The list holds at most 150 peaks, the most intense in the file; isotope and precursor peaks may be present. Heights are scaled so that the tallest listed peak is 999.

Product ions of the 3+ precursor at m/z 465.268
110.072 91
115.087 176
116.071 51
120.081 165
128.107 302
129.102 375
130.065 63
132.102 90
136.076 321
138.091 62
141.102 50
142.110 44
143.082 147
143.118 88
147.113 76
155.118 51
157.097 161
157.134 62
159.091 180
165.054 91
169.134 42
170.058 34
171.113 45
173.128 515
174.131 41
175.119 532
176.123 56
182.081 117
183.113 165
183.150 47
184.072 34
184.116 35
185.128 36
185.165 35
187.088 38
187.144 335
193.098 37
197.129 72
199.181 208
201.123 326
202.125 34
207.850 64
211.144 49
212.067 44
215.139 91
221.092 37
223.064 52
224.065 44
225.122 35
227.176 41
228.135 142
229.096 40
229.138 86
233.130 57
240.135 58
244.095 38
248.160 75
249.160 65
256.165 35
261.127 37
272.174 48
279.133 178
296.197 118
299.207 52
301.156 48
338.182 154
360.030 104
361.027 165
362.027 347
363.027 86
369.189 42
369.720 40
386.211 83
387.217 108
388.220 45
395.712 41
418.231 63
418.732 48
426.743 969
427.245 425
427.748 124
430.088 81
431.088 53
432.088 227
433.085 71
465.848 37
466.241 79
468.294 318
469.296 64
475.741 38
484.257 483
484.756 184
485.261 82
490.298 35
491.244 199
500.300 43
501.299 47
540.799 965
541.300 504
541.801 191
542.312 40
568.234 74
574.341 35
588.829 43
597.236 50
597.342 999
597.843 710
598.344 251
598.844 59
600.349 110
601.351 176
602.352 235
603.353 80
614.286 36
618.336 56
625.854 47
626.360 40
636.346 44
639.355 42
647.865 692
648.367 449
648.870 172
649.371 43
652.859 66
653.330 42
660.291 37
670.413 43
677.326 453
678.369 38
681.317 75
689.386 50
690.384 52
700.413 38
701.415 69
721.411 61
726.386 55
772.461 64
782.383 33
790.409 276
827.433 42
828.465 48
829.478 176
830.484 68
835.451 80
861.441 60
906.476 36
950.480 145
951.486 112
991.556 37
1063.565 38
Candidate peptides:
#1 VTIIDNGGRPPVR (0.99)
Mods: none
Theoretical neutral mass: 1392.7837 Da
Cleavages seen: 8 of 12
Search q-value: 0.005
Measured neutral mass: 1392.782 Da
Residues whose order the peaks leave open: G7-R9, P10-V12
Fragment matches: 169.13 -> internal PV-CO; 173.13 -> a2; 174.13 -> a2 isotope; 175.12 -> y1; 176.12 -> y1 isotope; 183.11 -> b2-H2O; 184.12 -> b2-H2O isotope; 187.14 -> internal TI-CO; 197.13 -> internal PV; 199.18 -> internal II-CO; 201.12 -> b2; 202.13 -> b2 isotope; 215.14 -> internal TI; 227.18 -> internal II; 229.10 -> internal NGG; 296.20 -> b3-H2O; 369.72 -> y7^2+; 418.23 -> y8-NH3^2+; 418.73 -> y8-NH3^2+ isotope; 426.74 -> y8^2+; 427.25 -> y8^2+ isotope; 427.75 -> y8^2+ 2nd isotope; 468.29 -> y4; 469.30 -> y4 isotope; 475.74 -> y9-NH3^2+; 484.26 -> y9^2+; 484.76 -> y9^2+ isotope; 485.26 -> y9^2+ 2nd isotope; 540.80 -> y10^2+; 541.30 -> y10^2+ isotope; 541.80 -> y10^2+ 2nd isotope; 588.83 -> y11-NH3^2+; 597.34 -> y11^2+; 597.84 -> y11^2+ isotope; 598.34 -> y11^2+ 2nd isotope; 598.84 -> y11^2+ 3rd isotope; 639.36 -> y12-NH3^2+; 647.87 -> y12^2+; 648.37 -> y12^2+ isotope; 648.87 -> y12^2+ 2nd isotope; 649.37 -> y12^2+ 3rd isotope; 721.41 -> y7-NH3; 835.45 -> y8-NH3; 950.48 -> y9-NH3; 951.49 -> y9-NH3 isotope; 1063.57 -> y10-NH3

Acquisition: Cleaved with trypsin. MS/MS on Q Exactive, fragmentation by HCD.